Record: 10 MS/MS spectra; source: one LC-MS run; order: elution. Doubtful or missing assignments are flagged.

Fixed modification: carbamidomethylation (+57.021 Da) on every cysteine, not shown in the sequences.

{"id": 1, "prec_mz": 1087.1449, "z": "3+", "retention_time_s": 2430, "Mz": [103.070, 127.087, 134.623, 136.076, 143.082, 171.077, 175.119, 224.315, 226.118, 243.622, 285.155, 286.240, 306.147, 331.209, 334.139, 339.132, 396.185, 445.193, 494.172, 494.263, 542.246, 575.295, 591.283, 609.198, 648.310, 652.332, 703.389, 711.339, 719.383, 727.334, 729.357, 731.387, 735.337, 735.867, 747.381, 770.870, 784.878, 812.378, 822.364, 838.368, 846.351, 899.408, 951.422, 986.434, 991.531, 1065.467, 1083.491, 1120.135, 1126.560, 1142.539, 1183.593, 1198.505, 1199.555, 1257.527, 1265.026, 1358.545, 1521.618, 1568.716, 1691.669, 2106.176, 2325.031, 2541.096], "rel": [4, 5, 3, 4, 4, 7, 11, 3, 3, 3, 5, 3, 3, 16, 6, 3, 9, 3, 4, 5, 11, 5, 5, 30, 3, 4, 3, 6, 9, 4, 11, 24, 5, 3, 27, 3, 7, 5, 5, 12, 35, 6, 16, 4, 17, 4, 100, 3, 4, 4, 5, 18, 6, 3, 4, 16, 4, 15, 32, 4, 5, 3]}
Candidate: GP(+15.99)P(+15.99)GHLGVPGPQGP(+15.99)SGQP(+15.99)GYCDPSSCSAYGVR 50%; GP(+15.99)PGHLGVP(+15.99)GPQGP(+15.99)SGQP(+15.99)GYCDPSSCSAYGVR 10%; GPP(+15.99)GHLGVP(+15.99)GPQGP(+15.99)SGQP(+15.99)GYCDPSSCSAYGVR 10%; anything else 30%
Same sequence; the site is what is uncertain.
Ion assignments for the first candidate: 1083.491 y(10) | 846.351 y(15)^2 | 1691.669 y(15) | 609.198 internal P(+15.99)GYCD | 747.381 b(8) | 1198.505 y(11) | 1358.545 y(12) | 331.209 y(3) | 1568.716 b(17) | 175.119 y(1) | 542.246 y(10)^2 | 729.357 b(8)-H2O | 719.383 a(8) | 396.185 internal PQGP(+15.99) | 171.077 b(2) | 784.878 b(17)^2 | 899.408 y(8) | 334.139 internal P(+15.99)GY | 494.263 y(4) | 591.283 b(6) | 1183.593 b(13) | 812.378 y(7) | 652.332 y(6) | 1521.618 y(13) | 1065.467 y(10)-H2O | 136.076 immonium Y | 143.082 a(2) | 986.434 y(9) | 1126.560 b(12) | 494.172 internal P(+15.99)GYC | 648.310 b(7) | 226.118 internal PQ

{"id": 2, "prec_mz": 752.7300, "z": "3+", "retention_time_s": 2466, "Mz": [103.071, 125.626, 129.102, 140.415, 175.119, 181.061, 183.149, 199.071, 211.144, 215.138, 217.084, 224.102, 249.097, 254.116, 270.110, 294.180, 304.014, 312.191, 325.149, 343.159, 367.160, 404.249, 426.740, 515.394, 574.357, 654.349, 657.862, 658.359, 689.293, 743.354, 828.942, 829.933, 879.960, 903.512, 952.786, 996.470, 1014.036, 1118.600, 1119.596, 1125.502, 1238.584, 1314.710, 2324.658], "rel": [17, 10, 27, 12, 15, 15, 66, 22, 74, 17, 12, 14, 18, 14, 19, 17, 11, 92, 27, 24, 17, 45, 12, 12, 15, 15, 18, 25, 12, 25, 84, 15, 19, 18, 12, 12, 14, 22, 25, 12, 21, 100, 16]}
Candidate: ESAPLTPSSAPVSQESLAVKEK via the M+1 peak 90%
Ion assignments: 1314.710 y(12) | 312.191 internal PLT | 828.942 y(16)^2 | 404.249 y(3) | 129.102 y(1)-H2O | 1119.596 y(10) 13C | 658.359 y(12)^2 13C | 343.159 internal PSSA | 199.071 b(2)-H2O | 1118.600 y(10) | 270.110 b(3)-H2O | 657.862 y(12)^2 | 903.512 y(8) | 367.160 b(4)-H2O | 294.180 internal PLT-H2O | 574.357 y(5) | 217.084 b(2)

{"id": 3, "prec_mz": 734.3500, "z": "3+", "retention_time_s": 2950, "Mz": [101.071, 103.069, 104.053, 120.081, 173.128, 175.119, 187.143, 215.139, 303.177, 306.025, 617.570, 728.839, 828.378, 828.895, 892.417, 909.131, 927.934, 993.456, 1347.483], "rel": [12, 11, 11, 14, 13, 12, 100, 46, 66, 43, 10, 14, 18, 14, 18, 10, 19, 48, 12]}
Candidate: TLMAQSIYGGRVDNEFDQR via the M+1 peak 90%
Ion assignments: 187.143 a(2) | 303.177 y(2) | 993.456 y(17)^2 | 215.139 b(2) | 927.934 y(16)^2 | 828.378 y(14)^2 | 892.417 y(15)^2 | 120.081 immonium F | 175.119 y(1) | 101.071 immonium Q | 104.053 immonium M

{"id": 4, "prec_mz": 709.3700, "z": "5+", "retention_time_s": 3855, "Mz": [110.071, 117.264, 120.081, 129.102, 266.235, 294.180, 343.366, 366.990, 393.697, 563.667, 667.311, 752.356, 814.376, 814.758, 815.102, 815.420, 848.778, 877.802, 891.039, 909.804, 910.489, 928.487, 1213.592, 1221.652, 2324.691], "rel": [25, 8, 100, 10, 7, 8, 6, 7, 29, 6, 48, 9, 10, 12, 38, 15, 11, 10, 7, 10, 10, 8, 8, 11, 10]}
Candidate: SSVHANAFPSTPVNPLRLDVTYHKNEMLQFK via the M+2 peak 55%; anything else 45%
Ion assignments: 120.081 immonium F | 667.311 b(7) | 110.071 immonium H | 814.758 y(20)^3 | 1221.652 y(20)^2 | 814.376 b(8) | 909.804 y(23)^3 | 129.102 y(1)-H2O | 294.180 y(2)

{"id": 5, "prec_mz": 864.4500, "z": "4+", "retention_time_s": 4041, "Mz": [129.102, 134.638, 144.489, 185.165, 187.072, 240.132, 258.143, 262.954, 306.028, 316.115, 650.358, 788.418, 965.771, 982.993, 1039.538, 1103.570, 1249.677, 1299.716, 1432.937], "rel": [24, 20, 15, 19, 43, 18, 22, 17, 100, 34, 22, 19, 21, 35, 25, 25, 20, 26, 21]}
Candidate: ADELNQTGQILVEQMGKEGLPTEEIKNVLEK via the M+1 peak 35%; ADELN(+0.98)QTGQILVEQMGKEGLPTEEIKNVLEK 10%; ADELNQTGQILVEQ(+0.98)MGKEGLPTEEIKNVLEK 10%; anything else 45%
A deamidated peptide is hard to tell from a heavier isotope of the unmodified one.
Ion assignments for the first candidate: 187.072 b(2) | 316.115 b(3) | 1299.716 y(11) | 129.102 y(1)-H2O | 258.143 y(2)-H2O | 650.358 y(11)^2

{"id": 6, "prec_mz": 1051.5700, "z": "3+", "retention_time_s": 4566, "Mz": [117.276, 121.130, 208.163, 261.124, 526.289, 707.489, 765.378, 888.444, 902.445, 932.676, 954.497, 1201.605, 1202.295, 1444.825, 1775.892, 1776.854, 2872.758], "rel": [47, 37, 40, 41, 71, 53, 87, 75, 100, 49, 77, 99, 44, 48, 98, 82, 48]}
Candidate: LCGPSKPTLPLVIPYSQVWIHFVTNER via the M+1 peak 60%; anything else 40%
Ion assignments: 902.445 y(7) | 1201.605 y(9) | 1775.892 y(14) | 765.378 y(6) | 954.497 b(9) | 888.444 y(14)^2 | 526.289 b(10)^2 | 261.124 internal PY

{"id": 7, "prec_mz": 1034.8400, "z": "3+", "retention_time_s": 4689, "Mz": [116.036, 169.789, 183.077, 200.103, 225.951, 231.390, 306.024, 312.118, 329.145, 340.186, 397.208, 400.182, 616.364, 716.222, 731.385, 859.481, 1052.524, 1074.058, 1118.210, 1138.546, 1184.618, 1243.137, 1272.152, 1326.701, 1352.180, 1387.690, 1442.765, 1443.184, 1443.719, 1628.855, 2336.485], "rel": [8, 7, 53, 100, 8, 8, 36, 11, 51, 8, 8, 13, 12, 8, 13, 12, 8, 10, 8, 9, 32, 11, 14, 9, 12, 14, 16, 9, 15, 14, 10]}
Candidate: AQEACGPLEMDSALSVVQN(+0.98)LEKDLQEVK 45%; AQEACGPLEMDSALSVVQ(+0.98)NLEKDLQEVK 15%; anything else 40%
Same sequence; the site is what is uncertain.
Ion assignments for the first candidate: 200.103 b(2) | 183.077 b(2)-NH3 | 329.145 b(3) | 1443.719 y(26)-NH3^2 | 1387.690 y(25)^2 | 1272.152 y(23)^2 | 400.182 b(4) | 731.385 y(6) | 1352.180 y(24)^2 | 859.481 y(7) | 616.364 y(5) | 312.118 b(3)-NH3 | 1074.058 y(19)^2 | 1443.184 y(26)-H2O^2 | 1326.701 y(11)-H2O | 397.208 internal GPLE | 340.186 internal PLE

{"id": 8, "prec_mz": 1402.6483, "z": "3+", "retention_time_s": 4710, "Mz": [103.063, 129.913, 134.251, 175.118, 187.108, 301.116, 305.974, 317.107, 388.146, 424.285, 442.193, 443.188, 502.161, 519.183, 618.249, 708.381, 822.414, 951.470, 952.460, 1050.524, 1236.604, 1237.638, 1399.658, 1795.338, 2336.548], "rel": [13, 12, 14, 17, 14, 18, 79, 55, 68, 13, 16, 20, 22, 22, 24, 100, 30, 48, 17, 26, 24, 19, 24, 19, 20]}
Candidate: SNDAMVPIAGIQN(+0.98)GLDVEFDDAEQYIYWVENPGEIHR 70%; SNDAMVPIAGIQNGLDVEFDDAEQYIYWVENPGEIHR via the M+1 peak 10%; anything else 20%
A deamidated peptide is hard to tell from a heavier isotope of the unmodified one.
Ion assignments for the first candidate: 708.381 y(6) | 388.146 b(4) | 317.107 b(3) | 951.470 y(8) | 822.414 y(7) | 1050.524 y(9) | 618.249 b(6) | 1236.604 y(10) | 1399.658 y(11) | 519.183 b(5) | 502.161 b(5)-NH3 | 175.118 y(1)

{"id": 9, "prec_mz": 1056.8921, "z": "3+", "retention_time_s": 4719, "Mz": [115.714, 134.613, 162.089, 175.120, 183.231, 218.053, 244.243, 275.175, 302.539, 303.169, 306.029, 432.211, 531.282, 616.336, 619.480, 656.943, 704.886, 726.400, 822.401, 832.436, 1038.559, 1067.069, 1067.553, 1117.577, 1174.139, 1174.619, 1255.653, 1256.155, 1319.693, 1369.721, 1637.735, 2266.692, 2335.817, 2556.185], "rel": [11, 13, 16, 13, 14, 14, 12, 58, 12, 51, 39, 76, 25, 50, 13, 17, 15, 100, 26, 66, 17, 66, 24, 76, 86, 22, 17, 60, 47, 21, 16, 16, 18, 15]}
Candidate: (+42.01)-FLEVQYLTGGLIEPDTPGRVPLDEALQR 35%; anything else 65%
Ion assignments: 726.400 y(13)^2 | 1174.139 y(22)^2 | 432.211 b(3) | 1117.577 y(21)^2 | 1067.069 y(20)^2 | 832.436 y(15)^2 | 275.175 a(2) | 303.169 b(2) | 616.336 y(5) | 1319.693 y(24)^2 | 822.401 b(6) | 531.282 b(4) | 1038.559 y(19)^2 | 1255.653 y(23)^2 | 162.089 a(1) | 175.120 y(1)

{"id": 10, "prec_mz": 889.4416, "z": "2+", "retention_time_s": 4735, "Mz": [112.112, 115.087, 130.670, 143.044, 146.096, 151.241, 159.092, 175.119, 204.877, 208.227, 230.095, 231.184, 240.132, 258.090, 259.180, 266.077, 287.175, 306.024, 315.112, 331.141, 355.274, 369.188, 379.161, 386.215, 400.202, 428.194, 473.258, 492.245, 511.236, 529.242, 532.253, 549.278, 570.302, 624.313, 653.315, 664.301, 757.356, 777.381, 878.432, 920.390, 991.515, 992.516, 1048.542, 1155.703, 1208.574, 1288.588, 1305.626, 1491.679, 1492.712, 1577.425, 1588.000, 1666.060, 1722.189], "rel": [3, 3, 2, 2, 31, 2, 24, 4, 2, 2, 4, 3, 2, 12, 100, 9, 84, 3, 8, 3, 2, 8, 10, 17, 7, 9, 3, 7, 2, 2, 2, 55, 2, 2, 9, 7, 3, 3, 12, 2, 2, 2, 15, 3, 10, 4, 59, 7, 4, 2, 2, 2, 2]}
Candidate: (+26.02)-IFWPCGLTIDYPNR 85%; anything else 15%
Ion assignments: 259.180 a(2) | 287.175 b(2) | 1305.626 y(11) | 549.278 y(4) | 159.092 immonium W | 386.215 y(3) | 1048.542 y(9) | 878.432 y(7) | 258.090 internal PC | 1208.574 y(10) | 428.194 internal PCGL | 653.315 y(11)^2 | 369.188 y(3)-NH3 | 315.112 internal PCG | 1491.679 y(12) | 664.301 y(5) | 175.119 y(1) | 230.095 internal PC-CO | 1288.588 y(11)-NH3 | 112.112 a(1) | 777.381 y(6) | 473.258 b(3) | 331.141 internal CGL | 570.302 b(4) | 992.516 y(8) 13C | 991.515 y(8) | 532.253 y(4)-NH3 | 529.242 internal PCGLT

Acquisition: Organism(s): Homo sapiens. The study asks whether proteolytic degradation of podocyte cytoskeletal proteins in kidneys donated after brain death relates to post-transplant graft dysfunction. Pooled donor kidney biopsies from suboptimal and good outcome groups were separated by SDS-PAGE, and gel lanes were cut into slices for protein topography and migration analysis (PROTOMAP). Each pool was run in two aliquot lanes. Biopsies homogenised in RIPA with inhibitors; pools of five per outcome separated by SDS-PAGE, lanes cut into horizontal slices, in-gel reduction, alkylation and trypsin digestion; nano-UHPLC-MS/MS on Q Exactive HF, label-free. Sample details: run type: fraction series; material: kidney cortex biopsy, pooled; fraction: gel slice 03. Protease: trypsin. Tandem mass spectra were obtained on Q Exactive HF.